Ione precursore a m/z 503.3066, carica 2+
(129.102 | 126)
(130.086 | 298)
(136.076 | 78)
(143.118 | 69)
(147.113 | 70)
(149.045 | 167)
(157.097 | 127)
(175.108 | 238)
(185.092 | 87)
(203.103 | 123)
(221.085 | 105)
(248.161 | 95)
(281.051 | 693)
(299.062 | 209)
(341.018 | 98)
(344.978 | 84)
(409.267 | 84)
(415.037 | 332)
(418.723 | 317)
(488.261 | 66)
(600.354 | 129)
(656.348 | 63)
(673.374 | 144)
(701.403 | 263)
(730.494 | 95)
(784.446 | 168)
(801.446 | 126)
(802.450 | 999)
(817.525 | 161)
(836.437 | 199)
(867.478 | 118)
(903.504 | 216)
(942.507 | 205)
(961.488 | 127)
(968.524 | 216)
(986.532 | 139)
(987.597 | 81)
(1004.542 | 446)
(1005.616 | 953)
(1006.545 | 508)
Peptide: STSSVLKRK
Assignment confidence: probable, 90%
Other candidates: none
Formula: C42H80N14O14 | Calculated mass: 1004.5978 Da | Mass error: +0.8 ppm | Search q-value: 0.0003 | From protein: Selenoprotein S (SELENOS, Q9BQE4) | Protein positions: 144-152 | Taxon: Homo sapiens | Order taken from the database: S1-T2, S4-R8
Identified fragments:
129.102  y1-H2O
130.086  y1-NH3
147.113  y1
409.267  y7²⁺
730.494  y6
817.525  y7

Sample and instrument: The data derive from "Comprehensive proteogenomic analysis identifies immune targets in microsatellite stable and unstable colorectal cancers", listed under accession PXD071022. Sample organism: Homo sapiens. Experimental condition: material: primary tumor tissue (colon); clinical group: colorectal adenocarcinoma; extract: HLA class I peptides (W6/32 immunoprecipitation). Undigested sample; no protease applied. The instrument in this experiment was Orbitrap Ascend.